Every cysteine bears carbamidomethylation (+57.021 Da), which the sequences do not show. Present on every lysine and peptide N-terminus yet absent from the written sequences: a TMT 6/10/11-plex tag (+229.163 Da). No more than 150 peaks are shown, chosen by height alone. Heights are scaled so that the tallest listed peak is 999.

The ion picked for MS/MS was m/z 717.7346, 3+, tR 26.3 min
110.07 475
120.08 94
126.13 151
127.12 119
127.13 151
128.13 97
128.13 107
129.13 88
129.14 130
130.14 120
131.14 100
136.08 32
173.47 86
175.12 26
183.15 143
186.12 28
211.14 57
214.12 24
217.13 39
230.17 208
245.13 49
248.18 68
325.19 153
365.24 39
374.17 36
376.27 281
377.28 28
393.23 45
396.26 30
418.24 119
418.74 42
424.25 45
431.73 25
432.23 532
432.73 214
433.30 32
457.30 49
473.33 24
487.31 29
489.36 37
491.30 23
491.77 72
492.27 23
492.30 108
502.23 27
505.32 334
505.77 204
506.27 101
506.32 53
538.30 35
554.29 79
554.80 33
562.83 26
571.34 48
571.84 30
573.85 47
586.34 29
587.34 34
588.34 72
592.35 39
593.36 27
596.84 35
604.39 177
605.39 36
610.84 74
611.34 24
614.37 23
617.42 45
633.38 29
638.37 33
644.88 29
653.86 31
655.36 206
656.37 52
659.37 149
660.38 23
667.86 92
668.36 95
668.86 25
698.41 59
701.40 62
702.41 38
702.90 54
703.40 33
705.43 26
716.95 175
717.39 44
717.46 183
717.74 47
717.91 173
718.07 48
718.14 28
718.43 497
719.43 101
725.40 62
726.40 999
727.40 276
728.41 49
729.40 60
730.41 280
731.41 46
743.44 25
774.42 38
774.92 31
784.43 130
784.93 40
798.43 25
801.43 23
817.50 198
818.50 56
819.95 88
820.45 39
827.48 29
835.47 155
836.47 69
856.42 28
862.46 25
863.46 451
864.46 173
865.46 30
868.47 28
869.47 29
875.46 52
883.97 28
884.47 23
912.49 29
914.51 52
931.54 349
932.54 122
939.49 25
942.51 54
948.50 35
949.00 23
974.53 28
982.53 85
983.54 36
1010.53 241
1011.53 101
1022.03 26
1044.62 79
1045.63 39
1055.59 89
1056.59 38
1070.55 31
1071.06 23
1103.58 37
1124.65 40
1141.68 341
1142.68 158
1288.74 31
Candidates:
* YVYAHFPINVNVEK (prob. 0.99)
Elemental formula: C97[13C]8H157N21[15N]2O25
Calculated monoisotopic mass: 2150.1930 Da
Bonds covered: 12 of 13
Protein: 60S ribosomal protein l9-like protein (CTHT_0009740, G0S0E5)
Location: 129-142
Precursor neutral mass: 2150.182 Da
Peak annotations: H immonium at 110.07, F immonium at 120.08, tag reporter at 126.13, tag reporter at 127.12, tag reporter at 127.13, tag reporter at 128.13, tag reporter at 128.13, tag reporter at 129.13, tag reporter at 129.14, tag reporter at 130.14, tag reporter at 131.14, Y immonium at 136.08, int PI-CO at 183.15, int NV-CO at 186.12, int PI at 211.14, int NV at 214.12, int FP-CO at 217.13, cleaved tag at 230.17, int FP at 245.13, int PIN at 325.19, a1+ at 365.24, y1+ at 376.27, y1+ isotope at 377.28, b1+ at 393.23, int PINV at 424.25, b5++ at 432.23, b5++ isotope at 432.73, y2-H2O+ at 487.31, b2+ at 492.30, y2+ at 505.32, b6++ at 505.77, b6++ isotope at 506.27, y2+ isotope at 506.32, int PINVN at 538.30, b7++ at 554.29, b7++ isotope at 554.80, y8-NH3++ at 562.83, y8++ at 571.34, y8++ isotope at 571.84, y3+ at 604.39, y3+ isotope at 605.39, b8++ at 610.84, b8++ isotope at 611.34, y9++ at 644.88, b3+ at 655.36, b3+ isotope at 656.37, b9++ at 667.86, b9++ isotope at 668.36, b9++ 2nd isotope at 668.86, a4+ at 698.41, y4-NH3+ at 701.40, p+++ at 717.74, p+++ isotope at 718.07, b4+ at 726.40, b4+ isotope at 727.40, b4+ 2nd isotope at 728.41, b11++ at 774.42, b11++ isotope at 774.92, y5+ at 817.50, y5+ isotope at 818.50, a5+ at 835.47, a5+ isotope at 836.47, b5+ at 863.46, b5+ isotope at 864.46, b5+ 2nd isotope at 865.46, y6-NH3+ at 914.51, y6+ at 931.54, y6+ isotope at 932.54, a6+ at 982.53, a6+ isotope at 983.54, b6+ at 1010.53, b6+ isotope at 1011.53, y7+ at 1044.62, y7+ isotope at 1045.63, y8-NH3+ at 1124.65, y8+ at 1141.68, y8+ isotope at 1142.68, y9+ at 1288.74

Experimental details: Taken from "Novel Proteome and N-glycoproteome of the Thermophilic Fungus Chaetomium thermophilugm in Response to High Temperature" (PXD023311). The sample was taken from Thermochaetoides thermophila. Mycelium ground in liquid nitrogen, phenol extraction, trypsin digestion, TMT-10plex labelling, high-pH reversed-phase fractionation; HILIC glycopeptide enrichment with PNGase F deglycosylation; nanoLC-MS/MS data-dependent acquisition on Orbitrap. Recorded for this sample: strain: CGMCC 3.17990; material: mycelium; medium: CCM medium; time: 3 days growth; temperature: 30, 50 and 55 °C mixed in one TMT set; fraction: 11. Proteolytic enzyme: trypsin. Acquisition details: instrument Q Exactive Plus, fragmentation HCD.